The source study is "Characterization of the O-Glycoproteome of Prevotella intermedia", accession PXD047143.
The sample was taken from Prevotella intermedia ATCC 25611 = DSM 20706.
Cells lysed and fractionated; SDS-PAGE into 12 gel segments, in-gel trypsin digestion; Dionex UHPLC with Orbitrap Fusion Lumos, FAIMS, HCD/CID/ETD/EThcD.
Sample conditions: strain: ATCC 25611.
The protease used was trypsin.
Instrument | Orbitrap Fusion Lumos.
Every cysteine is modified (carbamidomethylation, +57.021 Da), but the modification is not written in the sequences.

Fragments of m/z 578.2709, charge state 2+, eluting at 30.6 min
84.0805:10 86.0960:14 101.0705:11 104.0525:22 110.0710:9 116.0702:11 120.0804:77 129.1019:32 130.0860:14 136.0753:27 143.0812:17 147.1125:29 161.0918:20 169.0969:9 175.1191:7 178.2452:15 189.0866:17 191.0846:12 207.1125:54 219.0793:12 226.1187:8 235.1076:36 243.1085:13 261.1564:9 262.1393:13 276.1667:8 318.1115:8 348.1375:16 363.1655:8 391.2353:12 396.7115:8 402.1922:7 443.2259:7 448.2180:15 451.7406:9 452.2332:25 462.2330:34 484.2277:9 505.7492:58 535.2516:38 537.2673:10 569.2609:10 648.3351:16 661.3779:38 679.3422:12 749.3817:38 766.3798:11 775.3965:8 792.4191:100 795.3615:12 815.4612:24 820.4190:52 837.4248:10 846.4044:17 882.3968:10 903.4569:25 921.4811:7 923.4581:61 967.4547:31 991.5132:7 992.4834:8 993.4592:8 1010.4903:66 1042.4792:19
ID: STM(+15.99)ATLSWDK (near certain)
Explained intensity: 32% | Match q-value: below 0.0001 | Stretches of unproven order: S1-T2
Ions assigned:
84.0805 10 imm K-NH3
86.0960 14 imm L/I
101.0705 11 ?
104.0525 22 imm M
110.0710 9 ?
116.0702 11 ?
120.0804 77 ?
129.1019 32 y1-H2O
130.0860 14 y1-NH3
136.0753 27 ?
143.0812 17 ?
147.1125 29 y1
161.0918 20 a2
169.0969 9 ?
175.1191 7 ?
178.2452 15 ?
189.0866 17 b2
191.0846 12 ?
207.1125 54 ?
219.0793 12 ?
226.1187 8 ?
235.1076 36 ?
243.1085 13 ?
261.1564 9 ?
262.1393 13 y2
276.1667 8 ?
318.1115 8 b3-H2O
348.1375 16 ?
363.1655 8 ?
391.2353 12 ?
396.7115 8 ?
402.1922 7 ?
443.2259 7 ?
448.2180 15 y3
451.7406 9 ?
452.2332 25 y8-CH4SO(2+)
462.2330 34 ?
484.2277 9 y8(2+)
505.7492 58 ?
535.2516 38 y4
537.2673 10 ?
569.2609 10 p-H2O(2+)
648.3351 16 y5
661.3779 38 ?
679.3422 12 ?
749.3817 38 y6
766.3798 11 ?
775.3965 8 ?
792.4191 100 ?
795.3615 12 ?
815.4612 24 ?
820.4190 52 y7
837.4248 10 ?
846.4044 17 ?
882.3968 10 ?
903.4569 25 y8-CH4SO
921.4811 7 ?
923.4581 61 ?
967.4547 31 y8
991.5132 7 ?
992.4834 8 ?
993.4592 8 ?
1010.4903 66 ?
1042.4792 19 ?
Likely also present: YAQLFQQEK, 2+, precursor 577.79. Ions: b2 235.1076, b3 363.1655, y5 679.3422, y6 792.4191, y8 991.5132